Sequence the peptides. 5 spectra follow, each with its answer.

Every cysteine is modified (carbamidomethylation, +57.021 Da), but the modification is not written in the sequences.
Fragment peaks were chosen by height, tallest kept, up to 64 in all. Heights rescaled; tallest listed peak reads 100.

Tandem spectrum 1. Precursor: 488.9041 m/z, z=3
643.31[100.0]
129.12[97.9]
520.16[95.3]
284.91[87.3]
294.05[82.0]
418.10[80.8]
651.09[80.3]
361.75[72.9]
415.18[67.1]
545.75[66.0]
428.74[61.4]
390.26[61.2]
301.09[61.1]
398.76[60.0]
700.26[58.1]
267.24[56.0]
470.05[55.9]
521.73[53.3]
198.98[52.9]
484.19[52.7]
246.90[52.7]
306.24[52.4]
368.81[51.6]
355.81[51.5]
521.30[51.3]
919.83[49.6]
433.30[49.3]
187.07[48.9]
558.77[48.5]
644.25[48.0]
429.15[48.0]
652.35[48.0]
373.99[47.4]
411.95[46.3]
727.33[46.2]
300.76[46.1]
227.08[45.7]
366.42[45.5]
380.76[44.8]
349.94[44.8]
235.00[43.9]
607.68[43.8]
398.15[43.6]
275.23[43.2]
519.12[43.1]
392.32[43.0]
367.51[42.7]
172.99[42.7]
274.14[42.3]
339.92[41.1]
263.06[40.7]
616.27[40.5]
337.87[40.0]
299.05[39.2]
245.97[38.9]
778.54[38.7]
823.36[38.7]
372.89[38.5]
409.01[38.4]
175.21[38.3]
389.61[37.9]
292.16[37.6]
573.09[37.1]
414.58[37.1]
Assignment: REELDTSNPEFK
Reliability: highly likely
Formula: C62H97N17O24 | Precursor mass error: +0.8 ppm | Bond coverage: 6 of 11
Explained peaks:
643.31[100.0] b5
129.12[97.9] a1 or y1-18
520.16[95.3] y4
284.91[87.3] n/a
294.05[82.0] y2
418.10[80.8] n/a
651.09[80.3] n/a
361.75[72.9] n/a
415.18[67.1] b3
545.75[66.0] n/a
428.74[61.4] n/a
390.26[61.2] n/a
301.09[61.1] n/a
398.76[60.0] n/a
700.26[58.1] n/a
267.24[56.0] n/a
470.05[55.9] n/a
521.73[53.3] b9^2
198.98[52.9] n/a
484.19[52.7] n/a
246.90[52.7] n/a
306.24[52.4] n/a
368.81[51.6] n/a
355.81[51.5] n/a
521.30[51.3] n/a
919.83[49.6] n/a
433.30[49.3] n/a
187.07[48.9] n/a
558.77[48.5] n/a
644.25[48.0] b5 M+1
429.15[48.0] n/a
652.35[48.0] n/a
373.99[47.4] n/a
411.95[46.3] y7^2
727.33[46.2] n/a
300.76[46.1] n/a
227.08[45.7] n/a
366.42[45.5] n/a
380.76[44.8] n/a
349.94[44.8] n/a
235.00[43.9] n/a
607.68[43.8] n/a
398.15[43.6] n/a
275.23[43.2] n/a
519.12[43.1] n/a
392.32[43.0] n/a
367.51[42.7] n/a
172.99[42.7] n/a
274.14[42.3] n/a
339.92[41.1] n/a
263.06[40.7] n/a
616.27[40.5] n/a
337.87[40.0] n/a
299.05[39.2] n/a
245.97[38.9] n/a
778.54[38.7] n/a
823.36[38.7] n/a
372.89[38.5] b6^2
409.01[38.4] n/a
175.21[38.3] n/a
389.61[37.9] n/a
292.16[37.6] n/a
573.09[37.1] n/a
414.58[37.1] n/a

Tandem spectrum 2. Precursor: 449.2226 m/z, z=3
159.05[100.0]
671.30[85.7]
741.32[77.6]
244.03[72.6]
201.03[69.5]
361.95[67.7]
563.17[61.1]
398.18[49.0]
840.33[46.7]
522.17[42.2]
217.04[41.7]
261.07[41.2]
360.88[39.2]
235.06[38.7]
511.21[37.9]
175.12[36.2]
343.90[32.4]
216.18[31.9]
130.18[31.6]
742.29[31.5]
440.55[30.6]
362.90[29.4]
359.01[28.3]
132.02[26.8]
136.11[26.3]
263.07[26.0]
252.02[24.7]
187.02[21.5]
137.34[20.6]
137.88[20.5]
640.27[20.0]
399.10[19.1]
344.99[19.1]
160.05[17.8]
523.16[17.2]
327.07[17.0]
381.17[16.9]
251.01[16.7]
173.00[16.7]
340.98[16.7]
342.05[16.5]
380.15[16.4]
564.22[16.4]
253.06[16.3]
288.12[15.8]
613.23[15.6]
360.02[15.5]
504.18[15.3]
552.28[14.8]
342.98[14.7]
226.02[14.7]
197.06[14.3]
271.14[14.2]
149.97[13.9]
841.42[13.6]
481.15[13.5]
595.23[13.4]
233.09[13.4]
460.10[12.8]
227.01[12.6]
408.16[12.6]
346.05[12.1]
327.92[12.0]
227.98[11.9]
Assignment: FDGWVTELHNK
Reliability: almost certain
Formula: C62H88N16O18 | Precursor mass error: -0.2 ppm | Bond coverage: 7 of 10
Explained peaks:
159.05[100.0] imm(W)
671.30[85.7] n/a
741.32[77.6] y6
244.03[72.6] n/a
201.03[69.5] n/a
361.95[67.7] y9^3
563.17[61.1] n/a
398.18[49.0] y3
840.33[46.7] y7
522.17[42.2] n/a
217.04[41.7] n/a
261.07[41.2] y2
360.88[39.2] n/a
235.06[38.7] a2
511.21[37.9] y4
175.12[36.2] n/a
343.90[32.4] n/a
216.18[31.9] n/a
130.18[31.6] n/a
742.29[31.5] y6 M+1
440.55[30.6] n/a
362.90[29.4] n/a
359.01[28.3] n/a
132.02[26.8] n/a
136.11[26.3] n/a
263.07[26.0] b2
252.02[24.7] n/a
187.02[21.5] n/a
137.34[20.6] n/a
137.88[20.5] n/a
640.27[20.0] y5
399.10[19.1] n/a
344.99[19.1] n/a
160.05[17.8] n/a
523.16[17.2] n/a
327.07[17.0] n/a
381.17[16.9] n/a
251.01[16.7] n/a
173.00[16.7] n/a
340.98[16.7] n/a
342.05[16.5] n/a
380.15[16.4] y3-18
564.22[16.4] n/a
253.06[16.3] n/a
288.12[15.8] n/a
613.23[15.6] n/a
360.02[15.5] n/a
504.18[15.3] n/a
552.28[14.8] n/a
342.98[14.7] n/a
226.02[14.7] n/a
197.06[14.3] n/a
271.14[14.2] n/a
149.97[13.9] n/a
841.42[13.6] y7 M+1
481.15[13.5] n/a
595.23[13.4] n/a
233.09[13.4] n/a
460.10[12.8] n/a
227.01[12.6] n/a
408.16[12.6] n/a
346.05[12.1] n/a
327.92[12.0] n/a
227.98[11.9] n/a

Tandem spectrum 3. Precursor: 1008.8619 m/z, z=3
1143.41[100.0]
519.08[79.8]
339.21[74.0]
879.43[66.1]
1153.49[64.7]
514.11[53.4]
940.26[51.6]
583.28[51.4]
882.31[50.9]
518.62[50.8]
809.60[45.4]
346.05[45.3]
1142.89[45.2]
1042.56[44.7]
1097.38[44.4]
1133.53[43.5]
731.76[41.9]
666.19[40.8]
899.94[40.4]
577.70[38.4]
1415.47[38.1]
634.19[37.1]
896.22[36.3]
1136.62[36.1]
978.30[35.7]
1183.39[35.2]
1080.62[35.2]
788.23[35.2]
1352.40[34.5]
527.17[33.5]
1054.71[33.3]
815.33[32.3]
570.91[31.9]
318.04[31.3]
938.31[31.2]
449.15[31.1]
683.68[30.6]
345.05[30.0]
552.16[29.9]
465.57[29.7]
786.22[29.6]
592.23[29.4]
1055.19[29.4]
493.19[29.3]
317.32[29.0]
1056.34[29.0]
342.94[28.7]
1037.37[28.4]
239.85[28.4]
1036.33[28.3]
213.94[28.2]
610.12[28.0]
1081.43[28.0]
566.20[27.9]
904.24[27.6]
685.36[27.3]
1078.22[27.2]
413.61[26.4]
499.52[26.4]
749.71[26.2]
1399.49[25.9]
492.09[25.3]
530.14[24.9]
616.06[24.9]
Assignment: VNPLQCLASAVISGSLATVTYSLM[Oxidation]QSVAK
Reliability: highly likely
Formula: C131H222N34O43S2 | Precursor mass error: -1.1 ppm | Bond coverage: 9 of 28
Explained peaks:
1143.41[100.0] y10
519.08[79.8] n/a
339.21[74.0] n/a
879.43[66.1] y8
1153.49[64.7] b11
514.11[53.4] n/a
940.26[51.6] n/a
583.28[51.4] n/a
882.31[50.9] n/a
518.62[50.8] n/a
809.60[45.4] n/a
346.05[45.3] n/a
1142.89[45.2] n/a
1042.56[44.7] y9
1097.38[44.4] n/a
1133.53[43.5] n/a
731.76[41.9] n/a
666.19[40.8] n/a
899.94[40.4] n/a
577.70[38.4] n/a
1415.47[38.1] n/a
634.19[37.1] n/a
896.22[36.3] b8
1136.62[36.1] n/a
978.30[35.7] n/a
1183.39[35.2] n/a
1080.62[35.2] n/a
788.23[35.2] n/a
1352.40[34.5] n/a
527.17[33.5] n/a
1054.71[33.3] n/a
815.33[32.3] n/a
570.91[31.9] n/a
318.04[31.3] n/a
938.31[31.2] n/a
449.15[31.1] n/a
683.68[30.6] n/a
345.05[30.0] n/a
552.16[29.9] b5
465.57[29.7] n/a
786.22[29.6] n/a
592.23[29.4] n/a
1055.19[29.4] n/a
493.19[29.3] n/a
317.32[29.0] y3
1056.34[29.0] n/a
342.94[28.7] n/a
1037.37[28.4] b10-17
239.85[28.4] n/a
1036.33[28.3] b10-18
213.94[28.2] b2
610.12[28.0] n/a
1081.43[28.0] n/a
566.20[27.9] n/a
904.24[27.6] n/a
685.36[27.3] n/a
1078.22[27.2] n/a
413.61[26.4] n/a
499.52[26.4] n/a
749.71[26.2] b15^2
1399.49[25.9] n/a
492.09[25.3] n/a
530.14[24.9] n/a
616.06[24.9] n/a

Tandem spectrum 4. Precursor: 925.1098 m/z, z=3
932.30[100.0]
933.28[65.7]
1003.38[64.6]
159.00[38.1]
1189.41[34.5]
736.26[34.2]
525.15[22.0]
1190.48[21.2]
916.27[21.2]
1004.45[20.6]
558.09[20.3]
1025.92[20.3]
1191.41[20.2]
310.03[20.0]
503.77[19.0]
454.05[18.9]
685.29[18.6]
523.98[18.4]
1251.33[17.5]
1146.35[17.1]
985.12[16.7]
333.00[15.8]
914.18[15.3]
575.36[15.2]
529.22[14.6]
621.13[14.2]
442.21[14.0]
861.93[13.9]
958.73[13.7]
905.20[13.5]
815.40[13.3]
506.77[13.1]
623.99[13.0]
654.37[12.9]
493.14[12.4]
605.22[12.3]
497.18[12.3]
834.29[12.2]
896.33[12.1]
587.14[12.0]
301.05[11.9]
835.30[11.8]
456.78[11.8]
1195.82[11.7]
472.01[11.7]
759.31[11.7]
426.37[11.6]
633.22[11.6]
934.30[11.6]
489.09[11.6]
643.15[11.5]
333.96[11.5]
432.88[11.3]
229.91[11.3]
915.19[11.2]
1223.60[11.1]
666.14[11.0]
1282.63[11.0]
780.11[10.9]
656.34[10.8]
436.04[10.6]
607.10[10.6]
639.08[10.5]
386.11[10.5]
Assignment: EEVLESNIPVLVDFWAPWCGPCR
Reliability: highly likely
Formula: C126H185N31O36S2 | Precursor mass error: +1.3 ppm | Bond coverage: 5 of 22
Explained peaks:
932.30[100.0] y7
933.28[65.7] y7 M+1
1003.38[64.6] y8
159.00[38.1] imm(W)
1189.41[34.5] y9
736.26[34.2] n/a
525.15[22.0] n/a
1190.48[21.2] y9 M+1
916.27[21.2] n/a
1004.45[20.6] y8 M+1
558.09[20.3] n/a
1025.92[20.3] n/a
1191.41[20.2] n/a
310.03[20.0] n/a
503.77[19.0] n/a
454.05[18.9] n/a
685.29[18.6] n/a
523.98[18.4] n/a
1251.33[17.5] n/a
1146.35[17.1] n/a
985.12[16.7] n/a
333.00[15.8] n/a
914.18[15.3] b8 or y7-18
575.36[15.2] n/a
529.22[14.6] n/a
621.13[14.2] n/a
442.21[14.0] n/a
861.93[13.9] n/a
958.73[13.7] n/a
905.20[13.5] n/a
815.40[13.3] n/a
506.77[13.1] n/a
623.99[13.0] n/a
654.37[12.9] n/a
493.14[12.4] n/a
605.22[12.3] n/a
497.18[12.3] n/a
834.29[12.2] n/a
896.33[12.1] b8-18
587.14[12.0] n/a
301.05[11.9] n/a
835.30[11.8] n/a
456.78[11.8] n/a
1195.82[11.7] n/a
472.01[11.7] n/a
759.31[11.7] n/a
426.37[11.6] n/a
633.22[11.6] n/a
934.30[11.6] n/a
489.09[11.6] y4
643.15[11.5] n/a
333.96[11.5] n/a
432.88[11.3] n/a
229.91[11.3] n/a
915.19[11.2] n/a
1223.60[11.1] b11
666.14[11.0] n/a
1282.63[11.0] n/a
780.11[10.9] n/a
656.34[10.8] n/a
436.04[10.6] n/a
607.10[10.6] n/a
639.08[10.5] n/a
386.11[10.5] n/a

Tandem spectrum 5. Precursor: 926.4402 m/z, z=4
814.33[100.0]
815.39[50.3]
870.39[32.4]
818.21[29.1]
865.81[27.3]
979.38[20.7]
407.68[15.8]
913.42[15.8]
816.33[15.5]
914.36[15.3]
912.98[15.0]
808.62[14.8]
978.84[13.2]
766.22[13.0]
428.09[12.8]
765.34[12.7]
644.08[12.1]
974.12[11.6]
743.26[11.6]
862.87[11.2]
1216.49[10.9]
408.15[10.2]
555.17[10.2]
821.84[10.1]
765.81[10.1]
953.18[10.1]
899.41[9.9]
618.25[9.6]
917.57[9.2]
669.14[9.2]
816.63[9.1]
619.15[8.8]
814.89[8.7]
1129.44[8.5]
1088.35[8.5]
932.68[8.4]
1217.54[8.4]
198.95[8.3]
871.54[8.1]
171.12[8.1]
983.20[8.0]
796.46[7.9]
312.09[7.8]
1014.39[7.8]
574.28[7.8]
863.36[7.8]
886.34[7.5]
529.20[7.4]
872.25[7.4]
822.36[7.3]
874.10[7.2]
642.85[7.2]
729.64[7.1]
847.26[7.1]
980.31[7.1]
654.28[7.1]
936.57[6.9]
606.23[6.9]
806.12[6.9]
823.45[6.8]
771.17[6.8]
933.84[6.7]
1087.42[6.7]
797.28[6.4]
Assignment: TPTQTDVESEKSPEIQADVDSQTSSEVPVDENLK
Reliability: highly likely
Formula: C153H248N40O66 | Precursor mass error: +1.0 ppm | Bond coverage: 14 of 33
Explained peaks:
814.33[100.0] y7
815.39[50.3] n/a
870.39[32.4] n/a
818.21[29.1] n/a
865.81[27.3] n/a
979.38[20.7] b18^2
407.68[15.8] y7^2
913.42[15.8] y8
816.33[15.5] n/a
914.36[15.3] n/a
912.98[15.0] n/a
808.62[14.8] n/a
978.84[13.2] n/a
766.22[13.0] n/a
428.09[12.8] b4
765.34[12.7] b14^2
644.08[12.1] b6
974.12[11.6] n/a
743.26[11.6] b7
862.87[11.2] n/a
1216.49[10.9] y11 or b11
408.15[10.2] n/a
555.17[10.2] n/a
821.84[10.1] b15^2
765.81[10.1] n/a
953.18[10.1] n/a
899.41[9.9] n/a
618.25[9.6] y5
917.57[9.2] n/a
669.14[9.2] n/a
816.63[9.1] n/a
619.15[8.8] n/a
814.89[8.7] n/a
1129.44[8.5] y10
1088.35[8.5] b10
932.68[8.4] n/a
1217.54[8.4] n/a
198.95[8.3] b2
871.54[8.1] n/a
171.12[8.1] a2
983.20[8.0] n/a
796.46[7.9] y7-18
312.09[7.8] n/a
1014.39[7.8] n/a
574.28[7.8] n/a
863.36[7.8] n/a
886.34[7.5] n/a
529.20[7.4] b5
872.25[7.4] b8
822.36[7.3] n/a
874.10[7.2] n/a
642.85[7.2] n/a
729.64[7.1] n/a
847.26[7.1] n/a
980.31[7.1] n/a
654.28[7.1] n/a
936.57[6.9] n/a
606.23[6.9] n/a
806.12[6.9] n/a
823.45[6.8] n/a
771.17[6.8] n/a
933.84[6.7] n/a
1087.42[6.7] y20^2
797.28[6.4] n/a

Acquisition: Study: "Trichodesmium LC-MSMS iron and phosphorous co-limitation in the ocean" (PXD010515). The sample analysed here came from Trichodesmium erythraeum IMS101. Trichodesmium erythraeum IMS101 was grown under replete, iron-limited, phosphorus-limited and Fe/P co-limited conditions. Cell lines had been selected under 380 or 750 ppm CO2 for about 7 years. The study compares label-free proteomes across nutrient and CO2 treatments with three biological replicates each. Sample conditions: strain: IMS101. The sample was digested using trypsin. Analysis was carried out on Orbitrap Fusion. Fragment m/z values are accurate only to about 0.5.